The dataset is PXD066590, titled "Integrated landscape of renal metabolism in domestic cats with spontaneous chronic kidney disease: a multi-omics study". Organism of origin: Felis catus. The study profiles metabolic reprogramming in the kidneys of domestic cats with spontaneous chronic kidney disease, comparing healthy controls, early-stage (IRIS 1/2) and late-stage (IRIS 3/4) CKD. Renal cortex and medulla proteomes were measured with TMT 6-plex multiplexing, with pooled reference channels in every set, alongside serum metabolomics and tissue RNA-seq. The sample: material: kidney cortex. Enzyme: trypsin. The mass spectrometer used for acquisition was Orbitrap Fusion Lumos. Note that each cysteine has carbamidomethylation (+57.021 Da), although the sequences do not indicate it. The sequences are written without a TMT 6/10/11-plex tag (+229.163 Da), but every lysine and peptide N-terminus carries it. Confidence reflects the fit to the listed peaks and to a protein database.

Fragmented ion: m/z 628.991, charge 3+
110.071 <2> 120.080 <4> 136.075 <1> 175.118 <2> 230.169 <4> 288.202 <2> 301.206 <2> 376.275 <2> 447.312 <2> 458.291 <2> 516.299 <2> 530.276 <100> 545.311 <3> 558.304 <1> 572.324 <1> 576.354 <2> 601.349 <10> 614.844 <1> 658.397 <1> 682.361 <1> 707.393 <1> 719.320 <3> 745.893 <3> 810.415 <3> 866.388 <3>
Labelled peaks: 376.275: y(1), 447.312: y(2), 576.354: y(3), 707.393: y(4), 719.320: b(4), 866.388: b(5), 120.080: F immonium, 230.169: tag ion
First choice: EMDNFLAQMEAK
Assignment confidence: high
Close rivals: none
Modifications: only the fixed ones
Formula: C76[13C]8H135N17[15N]2O25S2
Explained intensity: 13%
Cleavages seen: 6 of 11
Protein match: J domain-containing protein (DNAJC9, A0ABI7ZQ80)
Protein's organism: Felis catus
Stretches of unproven order: E1-N4, L6-Q8